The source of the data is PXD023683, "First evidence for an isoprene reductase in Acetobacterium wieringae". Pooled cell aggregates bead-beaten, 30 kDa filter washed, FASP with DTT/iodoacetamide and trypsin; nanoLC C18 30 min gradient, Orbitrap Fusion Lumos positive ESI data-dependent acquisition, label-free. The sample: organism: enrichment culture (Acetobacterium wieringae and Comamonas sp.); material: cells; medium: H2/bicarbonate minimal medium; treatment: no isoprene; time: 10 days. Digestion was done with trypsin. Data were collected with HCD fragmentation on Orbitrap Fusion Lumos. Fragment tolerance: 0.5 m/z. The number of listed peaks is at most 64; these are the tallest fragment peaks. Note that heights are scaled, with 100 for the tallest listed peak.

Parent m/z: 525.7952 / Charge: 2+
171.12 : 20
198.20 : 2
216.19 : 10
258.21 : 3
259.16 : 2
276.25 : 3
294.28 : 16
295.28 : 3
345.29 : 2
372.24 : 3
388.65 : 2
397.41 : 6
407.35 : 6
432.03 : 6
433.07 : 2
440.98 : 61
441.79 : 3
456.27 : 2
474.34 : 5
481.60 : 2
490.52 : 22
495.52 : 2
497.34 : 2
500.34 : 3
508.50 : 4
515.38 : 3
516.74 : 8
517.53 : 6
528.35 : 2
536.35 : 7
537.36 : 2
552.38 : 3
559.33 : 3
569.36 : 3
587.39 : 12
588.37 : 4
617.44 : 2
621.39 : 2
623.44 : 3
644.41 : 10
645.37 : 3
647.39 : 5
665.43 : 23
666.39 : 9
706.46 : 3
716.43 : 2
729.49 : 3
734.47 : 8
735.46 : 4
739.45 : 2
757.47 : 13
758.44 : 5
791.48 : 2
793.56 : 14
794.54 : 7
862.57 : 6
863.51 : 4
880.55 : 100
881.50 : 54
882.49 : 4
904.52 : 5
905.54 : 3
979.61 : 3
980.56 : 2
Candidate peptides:
1) AVSKEEIFK (0.99)
Calculated mass: 1049.5757 Da
Mass error: +0.1 ppm
Bond coverage: 8 of 8
Assignments: 880.55 = y(7), 440.98 = y(7)^2, 881.50 = y(7) iso1, 665.43 = y(5), 490.52 = y(8)^2, 171.12 = b(2), 294.28 = y(2), 793.56 = y(6), 757.47 = b(7), 644.41 = b(6), 666.39 = y(5) iso1, 516.74 = p-H2O^2, 794.54 = y(6) iso1, 536.35 = y(4), 862.57 = y(7)-H2O, 407.35 = y(3), 904.52 = b(8), 758.44 = b(7) iso1, 647.39 = y(5)-H2O, 645.37 = b(6) iso1, 729.49 = a(7), 258.21 = b(3), 515.38 = b(5), 979.61 = y(8), 905.54 = b(8) iso1, 276.25 = y(2)-H2O, 537.36 = y(4) iso1, 497.34 = b(5)-H2O, 980.56 = y(8) iso1, 739.45 = b(7)-H2O